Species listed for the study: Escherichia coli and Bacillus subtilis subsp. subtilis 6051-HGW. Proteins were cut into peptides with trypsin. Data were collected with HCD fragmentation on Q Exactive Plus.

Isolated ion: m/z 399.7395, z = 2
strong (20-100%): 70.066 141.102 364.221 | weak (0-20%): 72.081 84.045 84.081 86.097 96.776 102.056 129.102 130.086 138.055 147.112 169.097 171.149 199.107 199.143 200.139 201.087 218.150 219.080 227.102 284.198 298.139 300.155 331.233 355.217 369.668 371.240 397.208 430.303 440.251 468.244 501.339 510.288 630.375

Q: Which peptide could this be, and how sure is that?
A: APEAVIAK (confidence 0.99)

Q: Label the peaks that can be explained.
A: 70.066 (Imm-P), 72.081 (Imm-V), 84.045 (Imm-E-18), 84.081 (Imm-K-17), 86.097 (Imm-L/I), 102.056 (Imm-E), 129.102 (y1-18), 130.086 (y1-17), 141.102 (a2), 147.112 (y1), 169.097 (b2), 199.107 (int PE-28), 200.139 (y2-18), 201.087 (int EA), 218.150 (y2), 227.102 (int PE), 284.198 (int AVI), 298.139 (b3), 300.155 (int EAV), 331.233 (y3), 355.217 (y7-18(2+)), 364.221 (y7(2+)), 397.208 (int PEAV), 430.303 (y4), 440.251 (a5), 468.244 (b5), 501.339 (y5), 510.288 (int PEAVI), 630.375 (y6)

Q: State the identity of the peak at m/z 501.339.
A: The annotation at m/z 501.339 is y5, which stands for the last 5 residues (AVIAK), charge 1+.